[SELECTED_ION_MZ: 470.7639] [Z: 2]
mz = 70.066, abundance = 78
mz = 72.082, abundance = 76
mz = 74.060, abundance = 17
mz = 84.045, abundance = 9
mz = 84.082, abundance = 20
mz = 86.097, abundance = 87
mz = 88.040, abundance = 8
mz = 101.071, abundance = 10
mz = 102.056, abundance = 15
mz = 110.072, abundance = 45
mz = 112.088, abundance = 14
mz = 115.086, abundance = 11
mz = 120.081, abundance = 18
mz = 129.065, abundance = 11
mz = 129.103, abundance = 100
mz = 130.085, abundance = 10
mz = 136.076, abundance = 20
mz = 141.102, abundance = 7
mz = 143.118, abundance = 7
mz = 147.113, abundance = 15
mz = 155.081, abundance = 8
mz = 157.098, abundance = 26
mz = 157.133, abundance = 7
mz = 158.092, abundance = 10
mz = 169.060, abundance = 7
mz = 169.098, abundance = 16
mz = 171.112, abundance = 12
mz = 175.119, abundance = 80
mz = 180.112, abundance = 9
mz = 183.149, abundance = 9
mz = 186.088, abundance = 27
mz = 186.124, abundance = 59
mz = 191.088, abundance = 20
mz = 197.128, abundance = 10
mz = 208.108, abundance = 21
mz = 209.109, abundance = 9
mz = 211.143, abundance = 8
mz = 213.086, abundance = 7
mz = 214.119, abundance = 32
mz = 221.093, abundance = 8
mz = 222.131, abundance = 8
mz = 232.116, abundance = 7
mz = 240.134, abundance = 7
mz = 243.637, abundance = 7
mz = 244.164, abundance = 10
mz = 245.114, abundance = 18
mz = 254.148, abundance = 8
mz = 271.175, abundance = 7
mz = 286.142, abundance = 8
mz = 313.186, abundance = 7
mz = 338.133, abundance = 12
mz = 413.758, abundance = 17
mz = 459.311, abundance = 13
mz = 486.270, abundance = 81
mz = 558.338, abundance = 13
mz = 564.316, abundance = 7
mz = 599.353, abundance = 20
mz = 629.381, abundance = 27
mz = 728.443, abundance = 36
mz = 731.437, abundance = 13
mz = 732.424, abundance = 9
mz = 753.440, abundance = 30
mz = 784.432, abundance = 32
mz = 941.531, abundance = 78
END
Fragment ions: 175.119 [y1], 486.270 [y4], 243.637 [y4++], 599.353 [y5], 784.432 [y7], 157.098 [b2], 214.119 [b3], 158.092 [y1-NH3], 129.103 [a2], 186.124 [a3], 183.149 [int LP-CO], 186.088 [int GQ], 197.128 [int PV], 211.143 [int LP], 70.066 [P immonium], 72.082 [V immonium], 84.045 [Q-NH3 immonium], 86.097 [L/I immonium], 88.040 [D immonium], 101.071 [Q immonium], 112.088 [R-NH3 immonium]
ID: GVGQLPVDR
Est. probability: 0.98
Molecular formula: C40H69N13O13; Matched intensity: 54%; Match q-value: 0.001; Taxon: Streptomyces rimosus; Residues the ladder does not order: G1-V2, P6-D8

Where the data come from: Sample: Streptomyces rimosus subsp. rimosus. Sample conditions: material: cells. Proteins were subjected to digestion with trypsin. The instrument was Q Exactive HF. Peaks come from MaxQuant's processed lists, in which most multiply charged fragments are given as 1+.